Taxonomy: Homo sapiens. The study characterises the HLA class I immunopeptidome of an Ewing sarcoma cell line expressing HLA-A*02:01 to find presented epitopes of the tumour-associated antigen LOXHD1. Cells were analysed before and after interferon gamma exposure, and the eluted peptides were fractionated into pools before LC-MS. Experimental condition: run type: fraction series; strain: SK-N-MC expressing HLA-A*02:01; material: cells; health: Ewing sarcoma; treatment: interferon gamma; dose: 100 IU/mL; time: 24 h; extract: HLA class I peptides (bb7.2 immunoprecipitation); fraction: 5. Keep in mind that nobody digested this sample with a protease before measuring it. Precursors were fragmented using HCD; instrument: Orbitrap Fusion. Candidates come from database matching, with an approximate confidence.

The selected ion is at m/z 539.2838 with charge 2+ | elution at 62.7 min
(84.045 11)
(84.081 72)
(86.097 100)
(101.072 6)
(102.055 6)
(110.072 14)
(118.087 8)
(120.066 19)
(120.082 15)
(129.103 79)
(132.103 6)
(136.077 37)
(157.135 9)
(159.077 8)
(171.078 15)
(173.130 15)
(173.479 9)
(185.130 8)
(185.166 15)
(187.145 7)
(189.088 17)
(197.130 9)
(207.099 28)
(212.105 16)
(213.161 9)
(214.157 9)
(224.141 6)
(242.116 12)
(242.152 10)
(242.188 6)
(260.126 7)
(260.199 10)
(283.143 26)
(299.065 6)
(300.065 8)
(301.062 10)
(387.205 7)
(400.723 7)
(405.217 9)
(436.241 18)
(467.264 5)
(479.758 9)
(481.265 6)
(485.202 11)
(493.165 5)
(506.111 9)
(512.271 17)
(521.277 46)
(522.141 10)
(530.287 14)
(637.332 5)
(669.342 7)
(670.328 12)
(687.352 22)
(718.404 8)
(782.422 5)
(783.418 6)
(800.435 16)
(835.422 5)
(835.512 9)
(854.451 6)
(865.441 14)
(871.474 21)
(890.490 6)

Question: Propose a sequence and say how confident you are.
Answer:
1) QLYPNAIAST (prob. 99%)

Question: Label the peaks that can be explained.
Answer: imm(Q-NH3) (84.045), imm(L/I) (86.097), a1 (101.072), y1-H2O (102.055), y1 (120.066), imm(Y) (136.077), y2-H2O (189.088), y2 (207.099), a2 (214.157), b2-H2O (224.141), b2 (242.152), y3-H2O (260.126), PNA internal (283.143), b3-H2O (387.205), b3 (405.217), PNAIA internal (467.264), precursor-H2O^2 (530.287), b6-H2O (669.342), b6-NH3 (670.328), b6 (687.352), b7-H2O (782.422), b7 (800.435), b8-NH3 (854.451), b8 (871.474)

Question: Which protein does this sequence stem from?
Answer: Poly(A) polymerase alpha (PAPOLA, P51003), residues 258 to 267.